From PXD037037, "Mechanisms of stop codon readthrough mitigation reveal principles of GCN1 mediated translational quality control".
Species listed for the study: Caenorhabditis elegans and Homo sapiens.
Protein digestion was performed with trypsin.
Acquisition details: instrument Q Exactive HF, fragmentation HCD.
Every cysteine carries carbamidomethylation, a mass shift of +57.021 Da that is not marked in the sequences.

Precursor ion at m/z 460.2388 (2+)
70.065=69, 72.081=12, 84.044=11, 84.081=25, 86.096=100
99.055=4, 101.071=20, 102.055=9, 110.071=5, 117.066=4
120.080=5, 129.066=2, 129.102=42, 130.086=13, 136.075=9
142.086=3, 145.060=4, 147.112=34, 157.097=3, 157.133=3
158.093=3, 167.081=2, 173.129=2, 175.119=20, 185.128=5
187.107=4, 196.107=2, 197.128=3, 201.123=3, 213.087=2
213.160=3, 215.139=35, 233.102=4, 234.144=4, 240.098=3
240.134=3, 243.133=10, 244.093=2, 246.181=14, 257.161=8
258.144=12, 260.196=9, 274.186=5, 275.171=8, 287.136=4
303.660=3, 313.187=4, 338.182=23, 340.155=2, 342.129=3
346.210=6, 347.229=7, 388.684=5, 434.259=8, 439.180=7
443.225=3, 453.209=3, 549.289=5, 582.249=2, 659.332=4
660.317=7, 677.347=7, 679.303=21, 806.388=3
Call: LEQDSSLK (confident)
Modified residues: none; Elemental formula: C38H66N10O16; Precursor mass error: -3.0 ppm; Share of listed intensity explained: 52%; Bond coverage: 7 of 7; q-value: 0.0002; Precursor neutral mass: 918.463 Da; Residues whose order the peaks leave open: none
Explained peaks: 147.112 [y1 +K]; 260.196 [y2 +L]; 347.229 [y3 +S]; 434.259 [y4 +S]; 549.289 [y5 +D]; 677.347 [y6 +Q]; 806.388 [y7 +E]; 243.133 [b2 +LE]; 129.102 [y1-H2O]; 130.086 [y1-NH3]; 659.332 [y6-H2O]; 660.317 [y6-NH3]; 215.139 [a2]; 84.044 [Imm-E-H2O]; 84.081 [Imm-K-NH3]; 86.096 [Imm-L/I]; 101.071 [Imm-Q]; 102.055 [Imm-E]